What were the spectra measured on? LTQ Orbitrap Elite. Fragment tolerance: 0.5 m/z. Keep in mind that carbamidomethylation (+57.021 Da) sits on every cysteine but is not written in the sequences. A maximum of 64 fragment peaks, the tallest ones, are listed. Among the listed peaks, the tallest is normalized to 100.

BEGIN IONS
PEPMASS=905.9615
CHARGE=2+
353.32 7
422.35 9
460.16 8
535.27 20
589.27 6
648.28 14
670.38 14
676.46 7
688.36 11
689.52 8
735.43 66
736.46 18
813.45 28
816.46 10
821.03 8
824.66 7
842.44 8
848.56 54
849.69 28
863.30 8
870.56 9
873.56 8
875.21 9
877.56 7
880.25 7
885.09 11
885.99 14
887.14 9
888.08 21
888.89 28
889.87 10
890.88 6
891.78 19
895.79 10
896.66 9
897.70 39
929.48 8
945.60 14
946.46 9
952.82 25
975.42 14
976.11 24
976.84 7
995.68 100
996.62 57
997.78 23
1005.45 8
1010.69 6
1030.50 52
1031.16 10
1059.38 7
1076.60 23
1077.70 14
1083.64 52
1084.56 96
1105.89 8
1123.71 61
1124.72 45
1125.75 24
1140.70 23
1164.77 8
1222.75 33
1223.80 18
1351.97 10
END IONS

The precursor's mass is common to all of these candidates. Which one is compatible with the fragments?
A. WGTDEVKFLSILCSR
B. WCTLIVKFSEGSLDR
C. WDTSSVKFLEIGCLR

Candidate A. How many b and y ions does each candidate match? 15 for A, 1 for B and 1 for C.

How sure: very high, 99%
Assignments: y3 at 422.35 | y4 at 535.27 | y5 at 648.28 | y6 at 735.43 | y7 at 848.56 | y8 at 995.68 | y9 at 1123.71 | y10 at 1222.75 | y11^2 at 676.46 | b4 at 460.16 | b5 at 589.27 | b6 at 688.36 | b7 at 816.46 | b9 at 1076.60 | b6-18 at 670.38 | y6 isotope at 736.46 | y7 isotope at 849.69 | y8 isotope at 996.62 | b9 isotope at 1077.70 | y9 isotope at 1124.72 | y10 isotope at 1223.80